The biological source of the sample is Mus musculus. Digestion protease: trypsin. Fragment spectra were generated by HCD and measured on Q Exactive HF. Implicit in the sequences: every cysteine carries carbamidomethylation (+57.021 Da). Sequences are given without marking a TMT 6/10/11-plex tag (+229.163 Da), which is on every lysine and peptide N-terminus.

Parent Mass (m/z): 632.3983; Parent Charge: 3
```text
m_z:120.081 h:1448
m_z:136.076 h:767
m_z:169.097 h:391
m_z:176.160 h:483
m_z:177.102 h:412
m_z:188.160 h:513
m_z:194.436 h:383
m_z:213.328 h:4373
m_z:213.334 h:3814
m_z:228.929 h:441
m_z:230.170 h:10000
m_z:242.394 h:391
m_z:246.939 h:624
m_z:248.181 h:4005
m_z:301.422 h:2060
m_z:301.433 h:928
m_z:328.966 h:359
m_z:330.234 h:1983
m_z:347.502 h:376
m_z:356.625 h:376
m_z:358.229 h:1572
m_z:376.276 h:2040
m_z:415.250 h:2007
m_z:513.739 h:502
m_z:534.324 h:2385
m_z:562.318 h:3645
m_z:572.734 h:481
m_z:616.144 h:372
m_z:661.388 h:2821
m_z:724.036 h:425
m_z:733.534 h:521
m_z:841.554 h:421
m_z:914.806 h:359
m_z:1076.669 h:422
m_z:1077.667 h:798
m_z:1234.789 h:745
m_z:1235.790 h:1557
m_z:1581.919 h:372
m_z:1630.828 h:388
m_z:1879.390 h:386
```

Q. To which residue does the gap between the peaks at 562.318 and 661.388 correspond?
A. The gap comes to 99.070. The residue that fits is valine (V), residue mass 99.068.

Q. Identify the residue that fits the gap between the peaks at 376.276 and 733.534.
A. Gap: 357.258 | Match: lysine (K) with a TMT 6/10/11-plex tag | Residue mass: 357.258

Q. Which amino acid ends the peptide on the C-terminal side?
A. Residue: lysine (K).

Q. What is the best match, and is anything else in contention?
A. QGFVPAAYVKK
Conf.: 0.99
Competing matches: none

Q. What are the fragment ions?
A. 120.08 = immonium F, 136.08 = immonium Y, 230.17 = tag ion, 330.23 = a1, 358.23 = b1, 376.28 = y1, 415.25 = b2, 534.32 = a3, 562.32 = b3, 661.39 = b4, 733.53 = y2, 1234.79 = y7

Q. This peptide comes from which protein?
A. Spectrin alpha chain, non-erythrocytic 1 (Sptan1, P16546), residues 1013 to 1023.

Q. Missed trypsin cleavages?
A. Missed sites: 1, after K10.

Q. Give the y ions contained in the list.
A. y1, y2 and y7.

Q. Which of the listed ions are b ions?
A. b1, b2, b3 and b4.